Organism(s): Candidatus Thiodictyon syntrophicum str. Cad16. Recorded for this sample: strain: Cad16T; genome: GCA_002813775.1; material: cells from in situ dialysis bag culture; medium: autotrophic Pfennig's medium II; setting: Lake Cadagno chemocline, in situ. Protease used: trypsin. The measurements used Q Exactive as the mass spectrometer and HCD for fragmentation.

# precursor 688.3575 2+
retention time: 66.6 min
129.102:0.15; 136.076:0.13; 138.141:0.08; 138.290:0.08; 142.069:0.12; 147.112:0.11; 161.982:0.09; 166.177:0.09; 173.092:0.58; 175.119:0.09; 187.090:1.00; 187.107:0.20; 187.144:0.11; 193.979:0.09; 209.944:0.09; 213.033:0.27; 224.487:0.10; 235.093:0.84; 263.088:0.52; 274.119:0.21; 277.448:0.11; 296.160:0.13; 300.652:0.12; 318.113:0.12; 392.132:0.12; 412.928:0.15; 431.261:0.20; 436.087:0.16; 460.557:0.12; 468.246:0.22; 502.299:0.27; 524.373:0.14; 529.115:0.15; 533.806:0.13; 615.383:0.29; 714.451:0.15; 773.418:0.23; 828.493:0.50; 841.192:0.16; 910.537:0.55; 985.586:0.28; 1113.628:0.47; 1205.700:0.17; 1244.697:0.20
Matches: {"MMEGVNVLANAVK": "very high, 99%"}
Mods: none | Chemical formula: C58H102N16O18S2 | Mass error: +0.4 ppm | Share of listed intensity explained: 42% | Cleavages seen: 8 of 12 | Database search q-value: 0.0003 | Species: Candidatus Thiodictyon | Observed mass: 1374.700 Da
Peaks accounted for:
129.102:0.15 (y1-H2O); 136.076:0.13 (?); 138.141:0.08 (?); 138.290:0.08 (?); 142.069:0.12 (?); 147.112:0.11 (y1); 161.982:0.09 (?); 166.177:0.09 (?); 173.092:0.58 (?); 175.119:0.09 (?); 187.090:1.00 (?); 187.107:0.20 (?); 187.144:0.11 (?); 193.979:0.09 (?); 209.944:0.09 (?); 213.033:0.27 (?); 224.487:0.10 (?); 235.093:0.84 (a2); 263.088:0.52 (b2); 274.119:0.21 (?); 277.448:0.11 (?); 296.160:0.13 (?); 300.652:0.12 (?); 318.113:0.12 (int MEG); 392.132:0.12 (b3); 412.928:0.15 (?); 431.261:0.20 (y4); 436.087:0.16 (?); 460.557:0.12 (?); 468.246:0.22 (?); 502.299:0.27 (y5); 524.373:0.14 (?); 529.115:0.15 (?); 533.806:0.13 (?); 615.383:0.29 (y6); 714.451:0.15 (y7); 773.418:0.23 (?); 828.493:0.50 (y8); 841.192:0.16 (?); 910.537:0.55 (y9-NH3); 985.586:0.28 (?); 1113.628:0.47 (y11); 1205.700:0.17 (?); 1244.697:0.20 (?)